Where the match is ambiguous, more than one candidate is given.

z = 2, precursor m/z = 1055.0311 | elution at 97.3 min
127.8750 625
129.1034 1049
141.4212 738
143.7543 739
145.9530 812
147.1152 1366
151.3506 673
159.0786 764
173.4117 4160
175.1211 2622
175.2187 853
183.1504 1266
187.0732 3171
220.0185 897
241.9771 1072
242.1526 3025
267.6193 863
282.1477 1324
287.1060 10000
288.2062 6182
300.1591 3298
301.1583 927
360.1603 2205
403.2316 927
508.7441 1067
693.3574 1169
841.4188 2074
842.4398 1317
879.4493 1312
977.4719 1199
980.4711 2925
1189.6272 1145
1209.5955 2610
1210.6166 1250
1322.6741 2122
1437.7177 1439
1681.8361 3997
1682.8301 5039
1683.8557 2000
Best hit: DALQPFDLTQTNNTFDIR
Chance of being right: 99%
Alternative assignments: none
Mods: none
Calculated mass: 2108.0174 Da
Share of listed intensity explained: 52%
Measured neutral mass: 2108.048 Da
Peak identities:
175.1211  y1
288.2062  y2
403.2316  y3
879.4493  y7
1209.5955  y10
1322.6741  y11
1437.7177  y12
1681.8361  y14
841.4188  y14^2+
187.0732  b2
300.1591  b3
282.1477  b3-18
159.0786  a2
242.1526  int LQ
360.1603  int PFD
1682.8301  y14 iso1

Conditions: Digestion of the proteins employed trypsin. Acquisition details: instrument Orbitrap Fusion, fragmentation HCD.